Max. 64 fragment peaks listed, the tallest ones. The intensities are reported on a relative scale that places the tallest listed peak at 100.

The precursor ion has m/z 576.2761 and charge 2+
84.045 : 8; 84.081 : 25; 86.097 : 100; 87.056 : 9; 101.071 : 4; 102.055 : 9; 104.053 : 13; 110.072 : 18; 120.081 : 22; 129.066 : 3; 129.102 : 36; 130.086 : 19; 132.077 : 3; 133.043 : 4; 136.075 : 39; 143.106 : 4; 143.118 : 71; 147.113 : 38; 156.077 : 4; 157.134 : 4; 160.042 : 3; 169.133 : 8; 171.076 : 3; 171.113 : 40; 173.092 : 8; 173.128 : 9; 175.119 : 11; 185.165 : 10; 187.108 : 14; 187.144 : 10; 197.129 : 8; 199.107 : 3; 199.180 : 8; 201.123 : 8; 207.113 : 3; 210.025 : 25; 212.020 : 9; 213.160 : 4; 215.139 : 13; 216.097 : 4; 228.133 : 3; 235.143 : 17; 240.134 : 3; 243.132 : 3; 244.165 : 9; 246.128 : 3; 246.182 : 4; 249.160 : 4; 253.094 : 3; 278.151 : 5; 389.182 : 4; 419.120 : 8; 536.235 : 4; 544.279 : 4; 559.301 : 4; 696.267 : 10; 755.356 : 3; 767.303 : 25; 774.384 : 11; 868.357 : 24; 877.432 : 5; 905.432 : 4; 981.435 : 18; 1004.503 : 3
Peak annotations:
- 147.11: y1 +K
- 278.15: y2 +M
- 536.24: y4 +EE
- 696.27: y5 +C[Carbamidomethyl]
- 767.30: y6 +A
- 868.36: y7 +T
- 981.44: y8 +L
- 171.11: b2 +AV
- 129.10: y1-18
- 130.09: y1-17
- 389.18: y3-18
- 143.12: a2
- 173.09: internal TA
- 185.17: internal VL-28
- 187.14: internal LT-28
- 197.13: internal LT-18
- 213.16: internal VL
- 215.14: internal LT
- 419.12: internal C[Carbamidomethyl]EE
- 84.05: Imm-E-18
- 84.08: Imm-K-17
- 86.10: Imm-L/I
- 102.06: Imm-E
- 104.05: Imm-M
- 133.04: Imm-C(cam)
Leading candidate: AVLTAC[Carbamidomethyl]EEMK [high]
Mods: carbamidomethylation on C6
Elemental formula: C47H82N12O17S2
Monoisotopic mass: 1150.5362 Da
Mass error: +1.2 ppm
Explained intensity: 63%
Bonds covered: 7 of 9
Order taken from the database: A1-V2

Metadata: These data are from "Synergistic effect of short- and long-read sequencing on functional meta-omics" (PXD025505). Conditions of this sample: organism: human gut metagenome; material: feces; clinical group: healthy; extract: protein fraction from sequential DNA/RNA/protein extraction, in-gel tryptic digest. Enzymatic digestion was performed using trypsin. The data come from Q Exactive HF.